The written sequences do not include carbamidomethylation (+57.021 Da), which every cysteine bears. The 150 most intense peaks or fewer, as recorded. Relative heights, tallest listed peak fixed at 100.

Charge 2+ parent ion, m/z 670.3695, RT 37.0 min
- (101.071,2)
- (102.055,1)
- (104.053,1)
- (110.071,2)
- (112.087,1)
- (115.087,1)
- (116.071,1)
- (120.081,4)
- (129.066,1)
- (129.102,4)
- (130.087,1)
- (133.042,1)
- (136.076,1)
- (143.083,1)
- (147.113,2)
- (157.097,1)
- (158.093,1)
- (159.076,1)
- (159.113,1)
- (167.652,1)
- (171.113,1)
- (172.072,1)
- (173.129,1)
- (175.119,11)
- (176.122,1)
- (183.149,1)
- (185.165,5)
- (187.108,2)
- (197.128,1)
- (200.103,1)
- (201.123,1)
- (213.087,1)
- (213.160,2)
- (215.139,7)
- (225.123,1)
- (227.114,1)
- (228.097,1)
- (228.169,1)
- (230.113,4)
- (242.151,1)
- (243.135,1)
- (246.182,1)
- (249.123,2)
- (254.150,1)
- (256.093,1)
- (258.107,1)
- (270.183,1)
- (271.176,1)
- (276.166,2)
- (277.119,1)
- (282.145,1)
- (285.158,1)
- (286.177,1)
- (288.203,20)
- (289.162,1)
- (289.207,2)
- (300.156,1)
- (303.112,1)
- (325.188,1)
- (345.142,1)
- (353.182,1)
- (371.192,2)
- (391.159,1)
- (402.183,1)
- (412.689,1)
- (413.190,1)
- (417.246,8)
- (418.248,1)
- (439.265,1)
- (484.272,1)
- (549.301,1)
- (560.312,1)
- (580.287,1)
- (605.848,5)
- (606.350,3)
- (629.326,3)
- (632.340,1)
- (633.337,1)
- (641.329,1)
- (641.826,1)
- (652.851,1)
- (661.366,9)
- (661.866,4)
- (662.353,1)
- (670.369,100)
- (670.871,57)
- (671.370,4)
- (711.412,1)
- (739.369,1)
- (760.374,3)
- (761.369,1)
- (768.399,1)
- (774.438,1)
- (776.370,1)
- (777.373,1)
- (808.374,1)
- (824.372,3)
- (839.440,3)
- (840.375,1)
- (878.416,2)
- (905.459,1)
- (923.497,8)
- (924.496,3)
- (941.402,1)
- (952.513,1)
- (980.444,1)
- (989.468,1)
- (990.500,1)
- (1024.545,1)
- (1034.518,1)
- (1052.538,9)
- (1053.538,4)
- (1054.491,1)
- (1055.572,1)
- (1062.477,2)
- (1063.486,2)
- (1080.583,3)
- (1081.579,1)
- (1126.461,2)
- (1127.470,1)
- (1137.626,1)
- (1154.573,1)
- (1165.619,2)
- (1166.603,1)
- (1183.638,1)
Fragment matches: 175.119: y1 +R | 288.203: y2 +I | 417.246: y3 +E | 629.326: y5 +PD | 549.301: y10^2+ | 605.848: y11^2+ +I | 243.135: b2 +EI | 300.156: b3 +G | 371.192: b4 +A | 484.272: b5 +I | 711.412: b7 +AR | 923.497: b9 +PD | 1052.538: b10 +E | 1165.619: b11 +I | 158.093: y1-NH3 | 271.176: y2-NH3 | 768.399: y6-NH3 | 839.440: y7-NH3 | 952.513: y8-NH3 | 1080.583: y10-NH3 | 225.123: b2-H2O | 282.145: b3-H2O | 353.182: b4-H2O | 1034.518: b10-H2O | 102.055: a1 | 215.139: a2 | 1024.545: a10 | 1137.626: a11 | 661.366: parent-H2O^2+ | 670.369: parent^2+ | 101.071: internal GA-CO | 129.066: internal GA | 171.113: internal IG | 213.087: internal PD | 242.151: internal IGA | 112.087: imm. R-NH3 | 176.122: y1 13C | 289.207: y2 13C | 418.248: y3 13C | 606.350: y11^2+ 13C | 661.866: parent-H2O^2+ 13C | 670.871: parent^2+ 13C | 671.370: parent^2+ 13C2 | 924.496: b9 13C | 1053.538: b10 13C | 1081.579: y10-NH3 13C
Peptide candidates:
1) EIGAIARPDEIR, probability 0.99
Explained intensity: 78% | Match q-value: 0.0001 | Measured neutral mass: 1338.724 Da | Residues the ladder does not order: A6-R7, P8-D9

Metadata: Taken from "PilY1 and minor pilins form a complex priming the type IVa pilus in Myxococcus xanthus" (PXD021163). The sample was obtained from Myxococcus xanthus DK 1622. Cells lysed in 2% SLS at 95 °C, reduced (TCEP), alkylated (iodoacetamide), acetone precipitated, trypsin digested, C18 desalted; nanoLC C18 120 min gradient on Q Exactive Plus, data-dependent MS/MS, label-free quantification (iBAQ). Digestion: trypsin.